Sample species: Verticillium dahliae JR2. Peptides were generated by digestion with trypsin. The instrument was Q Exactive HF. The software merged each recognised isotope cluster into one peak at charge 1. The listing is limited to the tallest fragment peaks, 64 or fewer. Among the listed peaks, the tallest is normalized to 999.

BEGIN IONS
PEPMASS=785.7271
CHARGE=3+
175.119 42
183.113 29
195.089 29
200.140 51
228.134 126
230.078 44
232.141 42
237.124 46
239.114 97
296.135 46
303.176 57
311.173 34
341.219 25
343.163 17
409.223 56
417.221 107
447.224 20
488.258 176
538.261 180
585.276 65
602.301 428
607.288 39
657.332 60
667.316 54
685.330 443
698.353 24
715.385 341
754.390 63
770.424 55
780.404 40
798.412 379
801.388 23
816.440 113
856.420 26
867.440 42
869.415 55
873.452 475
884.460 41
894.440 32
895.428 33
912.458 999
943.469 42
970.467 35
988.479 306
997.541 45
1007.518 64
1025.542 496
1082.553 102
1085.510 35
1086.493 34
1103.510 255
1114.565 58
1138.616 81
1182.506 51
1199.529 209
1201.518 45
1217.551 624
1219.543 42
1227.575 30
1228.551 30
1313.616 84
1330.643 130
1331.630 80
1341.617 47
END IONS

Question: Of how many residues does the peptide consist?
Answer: 22 residues long.

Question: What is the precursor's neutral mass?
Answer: 2354.159 Da, found by subtracting 1.00728 from the m/z and multiplying the difference by 3.

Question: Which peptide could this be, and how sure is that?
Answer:
- THGLEFINILNDDGTLNANAGR (0.99)

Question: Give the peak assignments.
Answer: y1 175.119 | internal HG 195.089 | internal IN-CO 200.140 | internal IN 228.134 | internal ND 230.078 | y2 232.141 | b2 239.114 | b3 296.135 | y3 303.176 | internal INI 341.219 | internal LND 343.163 | b4 409.223 | y4 417.221 | internal GLEF 447.224 | y5 488.258 | b5 538.261 | y6-NH3 585.276 | y6 602.301 | a6 657.332 | b6-H2O 667.316 | b6 685.330 | y7-NH3 698.353 | y7 715.385 | a7 770.424 | b7-H2O 780.404 | b7 798.412 | y8 816.440 | y9-NH3 856.420 | y9 873.452 | a8 884.460 | b8-H2O 894.440 | b8-NH3 895.428 | b8 912.458 | y10-H2O 970.467 | y10 988.479 | a9 997.541 | b9 1025.542 | y11-H2O 1085.510 | y11-NH3 1086.493 | y11 1103.510 | b10 1138.616 | y12-H2O 1199.529 | y12 1217.551 | y13-NH3 1313.616 | y13 1330.643

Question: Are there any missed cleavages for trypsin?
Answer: It has none.

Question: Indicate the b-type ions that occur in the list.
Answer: b2, b3, b4, b5, b6, b7, b8, b9 and b10.